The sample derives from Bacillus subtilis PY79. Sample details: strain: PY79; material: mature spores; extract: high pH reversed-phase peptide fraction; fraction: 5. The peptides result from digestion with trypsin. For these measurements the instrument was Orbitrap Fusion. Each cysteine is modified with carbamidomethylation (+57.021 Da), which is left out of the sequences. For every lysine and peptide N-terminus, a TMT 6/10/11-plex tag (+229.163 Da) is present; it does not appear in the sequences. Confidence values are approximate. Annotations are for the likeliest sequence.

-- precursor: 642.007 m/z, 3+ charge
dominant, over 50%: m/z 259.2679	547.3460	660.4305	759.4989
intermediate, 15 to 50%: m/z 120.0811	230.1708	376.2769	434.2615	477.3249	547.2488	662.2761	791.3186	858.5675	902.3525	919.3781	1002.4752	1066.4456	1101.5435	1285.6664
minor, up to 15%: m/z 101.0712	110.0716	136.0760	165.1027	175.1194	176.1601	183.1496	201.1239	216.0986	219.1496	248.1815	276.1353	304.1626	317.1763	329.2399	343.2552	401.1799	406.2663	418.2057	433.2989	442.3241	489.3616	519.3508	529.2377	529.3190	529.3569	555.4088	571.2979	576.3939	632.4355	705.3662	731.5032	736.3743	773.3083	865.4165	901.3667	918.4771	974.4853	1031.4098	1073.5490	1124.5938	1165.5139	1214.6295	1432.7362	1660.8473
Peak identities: 175.1194 y1 +R | 304.1626 y2 +E | 418.2057 y3 +N | 547.2488 y4 +E | 662.2761 y5 +D | 791.3186 y6 +E | 919.3781 y7 +Q | 1066.4456 y8 +F | 1165.5139 y9 +V | 434.2615 b2 +GF | 547.3460 b3 +L | 660.4305 b4 +L | 759.4989 b5 +V | 858.5675 b6 +V | 401.1799 y3-NH3 | 529.2377 y4-H2O | 773.3083 y6-H2O | 901.3667 y7-H2O | 902.3525 y7-NH3 | 406.2663 a2 | 519.3508 a3 | 632.4355 a4 | 731.5032 a5 | 276.1353 internal FQ | 101.0712 imm(Q) | 120.0811 imm(F) | 230.1708 cleaved tag
Peptide: GFLLVVFQEDENER, 0.99
Molecular formula: C84[13C]4H135N20[15N]O27
Monoisotopic mass: 1922.9941 Da
Bond coverage: 12 of 13
Source protein: Putative NAD(P)H nitroreductase YfhC (yfhC, O31571)
Protein positions: 101-114
Protein's organism: Bacillus subtilis
Cleavage: one end was not made by the enzyme
Order not fixed by the main ion series: G1-F2